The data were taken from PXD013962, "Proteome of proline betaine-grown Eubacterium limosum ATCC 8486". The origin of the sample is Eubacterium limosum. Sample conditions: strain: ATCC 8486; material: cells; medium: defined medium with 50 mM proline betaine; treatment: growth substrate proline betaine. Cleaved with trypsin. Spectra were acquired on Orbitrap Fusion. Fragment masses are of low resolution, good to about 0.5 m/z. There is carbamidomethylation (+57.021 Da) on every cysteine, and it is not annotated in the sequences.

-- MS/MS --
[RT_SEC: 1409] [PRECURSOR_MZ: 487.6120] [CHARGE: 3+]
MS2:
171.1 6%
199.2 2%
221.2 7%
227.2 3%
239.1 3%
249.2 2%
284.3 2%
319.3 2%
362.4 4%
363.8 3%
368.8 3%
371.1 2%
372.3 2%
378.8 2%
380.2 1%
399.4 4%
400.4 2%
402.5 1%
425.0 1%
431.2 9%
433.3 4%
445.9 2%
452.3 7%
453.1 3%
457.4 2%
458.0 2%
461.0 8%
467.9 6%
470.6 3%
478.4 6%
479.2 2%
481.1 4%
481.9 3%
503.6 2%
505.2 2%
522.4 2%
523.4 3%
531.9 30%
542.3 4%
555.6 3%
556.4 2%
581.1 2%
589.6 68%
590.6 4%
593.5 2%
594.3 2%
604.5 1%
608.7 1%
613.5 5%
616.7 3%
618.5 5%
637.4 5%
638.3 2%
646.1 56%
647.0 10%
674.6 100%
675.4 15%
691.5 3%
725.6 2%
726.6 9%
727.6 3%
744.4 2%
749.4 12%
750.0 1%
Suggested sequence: IGIDGAVVVHQPAGK 99%
Modified residues: none | Chemical formula: C65H109N19O19 | Theoretical neutral mass: 1459.8147 Da | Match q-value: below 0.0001 | Protein: Acetate kinase (ackA, A0AAC9QVB0) | Location: 34-48 | Species: Eubacterium limosum | Measured neutral mass: 1459.814 Da | Residues the ladder does not order: G5-A6, H10-Q11, P12-K15
Peak identities: 171.1 b2, 284.3 b3, 368.8 y7++, 372.3 y4, 399.4 b4, 431.2 y13+++, 467.9 y9++, 531.9 y11++, 589.6 y12++, 637.4 y6, 638.3 y6 isotope, 646.1 y13++, 674.6 y14++